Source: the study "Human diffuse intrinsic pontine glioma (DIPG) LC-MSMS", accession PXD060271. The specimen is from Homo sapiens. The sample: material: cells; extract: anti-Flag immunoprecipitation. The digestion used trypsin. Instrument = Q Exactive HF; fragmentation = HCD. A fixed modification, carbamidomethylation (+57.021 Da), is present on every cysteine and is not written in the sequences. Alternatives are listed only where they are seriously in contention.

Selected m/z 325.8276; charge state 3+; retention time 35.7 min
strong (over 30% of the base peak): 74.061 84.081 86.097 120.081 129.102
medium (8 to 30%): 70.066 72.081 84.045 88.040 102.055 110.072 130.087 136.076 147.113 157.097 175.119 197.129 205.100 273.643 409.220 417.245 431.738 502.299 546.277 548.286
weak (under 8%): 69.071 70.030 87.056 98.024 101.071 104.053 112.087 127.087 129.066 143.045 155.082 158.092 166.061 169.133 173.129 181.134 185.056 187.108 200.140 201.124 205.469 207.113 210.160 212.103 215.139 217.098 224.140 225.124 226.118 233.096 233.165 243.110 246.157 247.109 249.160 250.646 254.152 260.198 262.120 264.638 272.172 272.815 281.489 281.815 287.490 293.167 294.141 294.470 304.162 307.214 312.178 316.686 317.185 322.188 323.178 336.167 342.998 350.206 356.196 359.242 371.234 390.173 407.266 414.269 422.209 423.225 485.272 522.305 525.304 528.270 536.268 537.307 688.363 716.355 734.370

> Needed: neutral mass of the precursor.
It comes to 974.461 Da, via (m/z − 1.00728) × 3.

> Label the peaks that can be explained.
175.119 y1+ | 322.188 y2+ | 409.220 y3+ | 546.277 y4+ | 273.643 y4++ | 323.178 y5++ | 158.092 y1-NH3+ | 528.270 y4-H2O+ | 264.638 y4-H2O++ | 422.209 y7-NH3++ | 88.040 a1+ | 72.081 imm. V | 74.061 imm. T | 87.056 imm. N | 110.072 imm. H | 112.087 imm. R-NH3 | 120.081 imm. F

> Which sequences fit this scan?
1) DNTVHSFR (95%)